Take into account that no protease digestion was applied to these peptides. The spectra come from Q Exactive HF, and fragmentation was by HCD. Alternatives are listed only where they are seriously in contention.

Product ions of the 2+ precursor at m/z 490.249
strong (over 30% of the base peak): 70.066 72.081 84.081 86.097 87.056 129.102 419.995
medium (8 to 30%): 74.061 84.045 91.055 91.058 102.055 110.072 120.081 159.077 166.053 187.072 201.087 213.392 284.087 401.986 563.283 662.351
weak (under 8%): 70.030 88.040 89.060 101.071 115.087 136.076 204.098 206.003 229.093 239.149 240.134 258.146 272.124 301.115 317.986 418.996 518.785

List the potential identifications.
- KETFGVNNA (very strong, 99%)

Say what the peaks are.
204.098 y2, 258.146 b2, 563.283 b5, 662.351 b6, 187.072 y2-NH3, 301.115 y3-NH3, 240.134 b2-H2O, 72.081 immonium V, 74.061 immonium T, 84.045 immonium E-H2O, 84.081 immonium K-NH3, 87.056 immonium N, 102.055 immonium E, 120.081 immonium F

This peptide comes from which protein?
Eukaryotic translation initiation factor 3 subunit J (EIF3J, O75822), residues 133 to 141.

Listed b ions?
b2, b5 and b6.

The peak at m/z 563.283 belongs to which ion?
That peak, m/z 563.283, is b5: the first 5 residues (KETFG), charge 1+.

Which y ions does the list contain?
y2.